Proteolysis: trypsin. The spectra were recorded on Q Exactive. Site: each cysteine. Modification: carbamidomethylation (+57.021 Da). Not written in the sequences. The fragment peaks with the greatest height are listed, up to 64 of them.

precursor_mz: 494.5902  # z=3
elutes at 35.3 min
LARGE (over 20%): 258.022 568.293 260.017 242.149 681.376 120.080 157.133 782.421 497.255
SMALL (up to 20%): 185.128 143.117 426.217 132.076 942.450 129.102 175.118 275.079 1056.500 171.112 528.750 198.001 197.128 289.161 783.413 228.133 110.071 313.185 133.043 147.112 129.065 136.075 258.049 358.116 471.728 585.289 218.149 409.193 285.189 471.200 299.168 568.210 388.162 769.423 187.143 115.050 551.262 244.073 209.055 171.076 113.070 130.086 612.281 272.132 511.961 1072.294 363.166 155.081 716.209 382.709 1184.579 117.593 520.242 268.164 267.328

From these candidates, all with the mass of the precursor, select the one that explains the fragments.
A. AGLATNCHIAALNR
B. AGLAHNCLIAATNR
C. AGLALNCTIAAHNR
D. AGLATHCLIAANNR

C
Count of matched b and y ions: 6 for A, 6 for B, 15 for C and 6 for D.

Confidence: confident, 99%
Matched peaks: y1 (175.118), y2 (289.161), y3 (426.217), y4 (497.255), y5 (568.293), y6 (681.376), y7 (782.421), y8 (942.450), y8++ (471.728), y9 (1056.500), y9++ (528.750), y10++ (585.289), b2 (129.065), b3 (242.149), b4 (313.185), y2-NH3 (272.132), y3-NH3 (409.193), y5-NH3 (551.262), y7-H2O++ (382.709), y9-NH3++ (520.242), a4 (285.189), int GL-CO (143.117), int LA-CO (157.133), int GL (171.112), int LA (185.128), int LN (228.133), int NC (275.079), int ALN (299.168), int LNC (388.162), Imm-H (110.071), Imm-C(cam) (133.043)